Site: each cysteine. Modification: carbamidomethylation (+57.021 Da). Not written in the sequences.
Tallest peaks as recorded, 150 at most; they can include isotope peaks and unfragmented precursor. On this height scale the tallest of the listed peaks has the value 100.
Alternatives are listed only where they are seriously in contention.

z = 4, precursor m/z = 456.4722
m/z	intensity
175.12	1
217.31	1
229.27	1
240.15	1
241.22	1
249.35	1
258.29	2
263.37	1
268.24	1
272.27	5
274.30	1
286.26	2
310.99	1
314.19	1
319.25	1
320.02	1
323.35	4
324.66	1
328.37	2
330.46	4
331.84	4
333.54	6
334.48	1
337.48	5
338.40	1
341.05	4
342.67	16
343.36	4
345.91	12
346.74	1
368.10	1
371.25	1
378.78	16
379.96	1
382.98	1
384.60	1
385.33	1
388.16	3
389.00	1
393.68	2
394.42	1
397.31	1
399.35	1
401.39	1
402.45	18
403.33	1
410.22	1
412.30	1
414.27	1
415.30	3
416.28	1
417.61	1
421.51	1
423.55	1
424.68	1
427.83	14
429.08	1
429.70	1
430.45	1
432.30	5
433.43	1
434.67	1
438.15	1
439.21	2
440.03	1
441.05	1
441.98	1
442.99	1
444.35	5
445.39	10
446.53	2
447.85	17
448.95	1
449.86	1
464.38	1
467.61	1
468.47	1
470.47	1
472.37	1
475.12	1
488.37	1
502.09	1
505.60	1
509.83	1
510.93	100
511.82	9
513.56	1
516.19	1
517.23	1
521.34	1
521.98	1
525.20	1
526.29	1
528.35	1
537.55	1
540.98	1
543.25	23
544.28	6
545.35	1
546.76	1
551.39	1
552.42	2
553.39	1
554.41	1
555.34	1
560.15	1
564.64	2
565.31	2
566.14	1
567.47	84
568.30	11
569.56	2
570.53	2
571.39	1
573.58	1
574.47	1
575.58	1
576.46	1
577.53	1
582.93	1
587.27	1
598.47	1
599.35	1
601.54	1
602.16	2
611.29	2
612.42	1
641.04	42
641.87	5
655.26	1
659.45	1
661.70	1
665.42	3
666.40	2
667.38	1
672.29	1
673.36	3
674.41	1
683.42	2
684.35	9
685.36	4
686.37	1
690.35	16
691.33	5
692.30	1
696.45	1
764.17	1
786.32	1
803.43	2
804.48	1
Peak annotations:
444.35 → y4
445.39 → y8 2+
510.93 → y9 2+
567.47 → y10 2+
641.04 → y11 2+
427.83 → y11 3+
286.26 → b2
415.30 → b3
543.25 → b4
272.27 → b4 2+
345.91 → b5 2+
402.45 → b6 2+
673.36 → b5-NH3
378.78 → y10 3+ or y7-H2O 2+
690.35 → b5 or b11 2+
416.28 → b3 M+1
544.28 → b4 M+1
674.41 → b5-NH3 M+1
Peptide candidates:
- REEQFLMDDSKPAEK, probability 99%
Mods: none | Error: +1.6 ppm | Bond coverage: 7 of 14 | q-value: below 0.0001 | Neutral mass: 1821.860 Da | Residues whose order the peaks leave open: R1-E2, D8-K11, P12-K15

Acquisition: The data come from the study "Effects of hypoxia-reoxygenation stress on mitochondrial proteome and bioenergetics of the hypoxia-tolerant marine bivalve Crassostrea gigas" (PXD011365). The analysed material came from Magallana gigas. Recorded for this sample: material: gill mitochondria; extract: phosphoprotein-enriched mitochondrial proteins. Enzyme: trypsin. Fragment masses are of low resolution, good to about 0.5 m/z.